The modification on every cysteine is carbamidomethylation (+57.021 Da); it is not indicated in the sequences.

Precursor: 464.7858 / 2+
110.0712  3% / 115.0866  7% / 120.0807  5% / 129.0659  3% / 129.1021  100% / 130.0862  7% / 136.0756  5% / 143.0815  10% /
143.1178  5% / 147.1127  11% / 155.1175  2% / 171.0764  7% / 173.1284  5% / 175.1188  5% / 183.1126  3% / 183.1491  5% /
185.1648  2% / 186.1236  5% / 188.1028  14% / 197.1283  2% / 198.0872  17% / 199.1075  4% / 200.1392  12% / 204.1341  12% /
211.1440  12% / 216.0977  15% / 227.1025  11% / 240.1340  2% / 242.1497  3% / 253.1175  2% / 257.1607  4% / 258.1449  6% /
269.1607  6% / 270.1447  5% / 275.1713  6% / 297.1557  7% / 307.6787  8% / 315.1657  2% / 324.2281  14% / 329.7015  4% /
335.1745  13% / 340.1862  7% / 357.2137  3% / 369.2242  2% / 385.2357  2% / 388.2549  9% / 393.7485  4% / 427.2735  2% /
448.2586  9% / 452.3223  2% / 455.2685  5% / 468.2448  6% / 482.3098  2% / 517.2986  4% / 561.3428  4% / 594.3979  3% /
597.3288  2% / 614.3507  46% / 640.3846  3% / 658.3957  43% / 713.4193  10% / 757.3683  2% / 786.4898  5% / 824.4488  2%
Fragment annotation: y(1) 147.1127, y(2) 204.1341, y(3) 335.1745, y(4) 448.2586, y(5) 561.3428, y(6) 658.3957, y(6) 2+ 329.7015, y(7) 786.4898, y(7) 2+ 393.7485, b(2) 143.0815, b(6) 594.3979, y(1)-H2O 129.1021, y(1)-NH3 130.0862, y(2)-H2O 186.1236, y(7)-NH3 2+ 385.2357, a(2) 115.0866, PLL internal 324.2281, KPLL internal 452.3223, PLLM internal 455.2685
Peptide matches:
1. AAKPLLMGK - 99%
Modified residues: none
Mass error: -0.6 ppm
Explained intensity: 48%
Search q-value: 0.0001
Organism: Bos taurus

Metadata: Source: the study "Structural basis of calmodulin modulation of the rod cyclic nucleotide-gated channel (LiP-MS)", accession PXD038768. In terms of species, the sample is from Bos taurus. Recorded for this sample: material: rod outer segment membranes. Proteolytic enzyme: trypsin. The measurements used Orbitrap Exploris 480 as the mass spectrometer and HCD for fragmentation.